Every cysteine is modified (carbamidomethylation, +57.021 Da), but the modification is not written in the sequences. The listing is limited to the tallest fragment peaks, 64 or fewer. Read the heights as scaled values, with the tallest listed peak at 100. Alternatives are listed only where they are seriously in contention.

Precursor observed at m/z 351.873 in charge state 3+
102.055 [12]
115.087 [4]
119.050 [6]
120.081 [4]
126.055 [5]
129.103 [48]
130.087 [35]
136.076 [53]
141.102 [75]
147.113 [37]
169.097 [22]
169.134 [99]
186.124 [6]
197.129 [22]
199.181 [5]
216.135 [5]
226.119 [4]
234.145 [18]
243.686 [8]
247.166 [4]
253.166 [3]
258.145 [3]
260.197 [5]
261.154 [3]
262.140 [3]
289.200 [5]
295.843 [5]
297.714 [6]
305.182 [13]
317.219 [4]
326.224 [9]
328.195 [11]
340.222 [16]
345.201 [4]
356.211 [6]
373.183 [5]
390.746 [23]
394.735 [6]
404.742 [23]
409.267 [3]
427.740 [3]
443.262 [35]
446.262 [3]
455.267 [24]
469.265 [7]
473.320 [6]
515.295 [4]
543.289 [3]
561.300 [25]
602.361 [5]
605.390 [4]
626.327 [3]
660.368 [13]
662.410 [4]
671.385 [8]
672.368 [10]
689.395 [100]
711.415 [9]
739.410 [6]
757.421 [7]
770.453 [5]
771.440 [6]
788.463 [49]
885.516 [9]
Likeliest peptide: APPVSERGLK 99%
Modifications: none; Formula: C46H80N14O14; Matched intensity: 64%
Ion assignments: E immonium at 102.055, y1-H2O at 129.103, y1-NH3 at 130.087, a2 at 141.102, y1 at 147.113, b2 at 169.097, int. PV-CO at 169.134, int. PV at 197.129, y2 at 260.197, y8+++ at 295.843, y3 at 317.219, y9+++ at 328.195, y6++ at 345.201, int. SER at 373.183, y7++ at 394.735, y8++ at 443.262, y4 at 473.320, y5 at 602.361, int. PVSERG at 626.327, y6-H2O at 671.385, y6-NH3 at 672.368, y6 at 689.395, y7-H2O at 770.453, y7-NH3 at 771.440, y7 at 788.463, y8 at 885.516

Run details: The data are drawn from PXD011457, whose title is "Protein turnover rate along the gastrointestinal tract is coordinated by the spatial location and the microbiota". The biological material was derived from Mus musculus. The sample: fraction: SAX fraction pH 11. Proteolysis: trypsin. Fragmentation | HCD.